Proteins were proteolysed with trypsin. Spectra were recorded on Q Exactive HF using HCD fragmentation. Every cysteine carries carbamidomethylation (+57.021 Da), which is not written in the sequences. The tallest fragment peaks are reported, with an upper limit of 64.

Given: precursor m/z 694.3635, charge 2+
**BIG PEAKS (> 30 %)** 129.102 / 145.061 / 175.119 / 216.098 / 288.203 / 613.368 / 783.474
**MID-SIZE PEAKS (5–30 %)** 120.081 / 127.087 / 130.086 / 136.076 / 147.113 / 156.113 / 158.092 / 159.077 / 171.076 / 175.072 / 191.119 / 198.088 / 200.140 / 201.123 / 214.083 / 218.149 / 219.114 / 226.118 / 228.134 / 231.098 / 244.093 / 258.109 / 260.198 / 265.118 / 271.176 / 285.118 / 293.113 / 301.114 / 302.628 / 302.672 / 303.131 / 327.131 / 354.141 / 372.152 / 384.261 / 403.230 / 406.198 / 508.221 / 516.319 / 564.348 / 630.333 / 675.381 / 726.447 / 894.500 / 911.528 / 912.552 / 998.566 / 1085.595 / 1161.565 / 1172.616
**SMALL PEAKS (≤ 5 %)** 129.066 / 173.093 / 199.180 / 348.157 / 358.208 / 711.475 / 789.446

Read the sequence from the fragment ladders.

Since the precursor at m/z 694.3635 has charge 2+, its neutral mass is 1386.712 Da.

y ladder from the C-terminus, baseline water + proton = 19.018:
y1 175.119: +156.101 = R
y2 288.203: +113.084 = L/I
y3 403.230: +115.027 = D
y4 516.319: +113.089 = L/I
y5 613.368: +97.049 = P
y6 726.447: +113.079 = L/I
y7 783.474: +57.027 = G
y8 911.528: +128.054 = Q
y9 998.566: +87.038 = S
y10 1085.595: +87.029 = S
Gap between the last y ion and the whole peptide (MH+): 302.12 = a gap, left open

b series (read from the N-terminus; start 1.007, a proton):
b2 145.061: +144.054 = a gap that fits G + S (order open)
b3 216.098: +71.037 = A
b4 303.131: +87.033 = S

Partial sequence: [gap 144.054]ASSSQGLPLDLR. Each L may be isoleucine.

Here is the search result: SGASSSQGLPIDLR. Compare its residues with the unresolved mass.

144.054: SG, 144.053 by calculation
Peptide mass: 1386.710 Da (calculated).

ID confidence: 0.99
Identified fragments: 175.12 = y1 | 288.20 = y2 | 403.23 = y3 | 516.32 = y4 | 613.37 = y5 | 726.45 = y6 | 783.47 = y7 | 911.53 = y8 | 998.57 = y9 | 1085.60 = y10 | 145.06 = b2 | 216.10 = b3 | 303.13 = b4 | 158.09 = y1-NH3 | 271.18 = y2-NH3 | 894.50 = y8-NH3 | 198.09 = b3-H2O | 285.12 = b4-H2O | 372.15 = b5-H2O | 129.07 = internal GA | 159.08 = internal AS | 175.07 = internal SS